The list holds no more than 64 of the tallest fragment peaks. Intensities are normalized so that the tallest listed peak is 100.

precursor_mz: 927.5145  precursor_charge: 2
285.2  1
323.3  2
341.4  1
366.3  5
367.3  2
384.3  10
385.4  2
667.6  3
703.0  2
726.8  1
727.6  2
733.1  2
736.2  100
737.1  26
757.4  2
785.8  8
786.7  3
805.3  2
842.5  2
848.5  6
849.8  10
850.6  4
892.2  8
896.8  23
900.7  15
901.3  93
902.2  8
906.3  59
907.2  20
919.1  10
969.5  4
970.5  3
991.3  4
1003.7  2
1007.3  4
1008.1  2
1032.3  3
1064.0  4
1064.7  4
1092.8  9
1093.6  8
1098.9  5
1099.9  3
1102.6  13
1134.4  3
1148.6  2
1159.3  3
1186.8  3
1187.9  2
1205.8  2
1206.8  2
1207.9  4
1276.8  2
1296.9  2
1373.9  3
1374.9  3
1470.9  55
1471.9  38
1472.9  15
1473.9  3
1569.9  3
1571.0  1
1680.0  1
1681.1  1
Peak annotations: y13²⁺ = 736.2, y13 = 1470.9, y13+i = 1471.9, b3 = 384.3, y15²⁺ = 849.8, y9 = 1092.8, y14²⁺ = 785.8, b3-H2O = 366.3, y12 = 1373.9, y12+i = 1374.9, y14 = 1569.9, y14+i = 1571.0
Match: (carb)-LKVPPAINQFTQALDR
Confidence: probable
PTMs: carbamylation on the N-terminus
Molecular formula: C83H136N24O24
Mass error: -0.8 ppm
Intensity explained: 38%
Neutral mass: 1853.014 Da
Residues the ladder does not order: P5-I7, N8-R16

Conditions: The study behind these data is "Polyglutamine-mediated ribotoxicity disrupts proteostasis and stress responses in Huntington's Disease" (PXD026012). Species in the dataset: Homo sapiens and Mus musculus. Polysome or detergent-resistant aggregate proteins precipitated with methanol-chloroform, reduced, alkylated and trypsin digested in urea. Peptides were separated by nanoLC on a C18 EASY-Spray column and analysed by data-dependent MS/MS on a Q Exactive Plus or Orbitrap Elite. The sample: method: CID, ion trap MS/MS peak list (MaxQuant). The peptides result from digestion with trypsin. Fragments were measured at unit resolution, so match them within 0.5 m/z.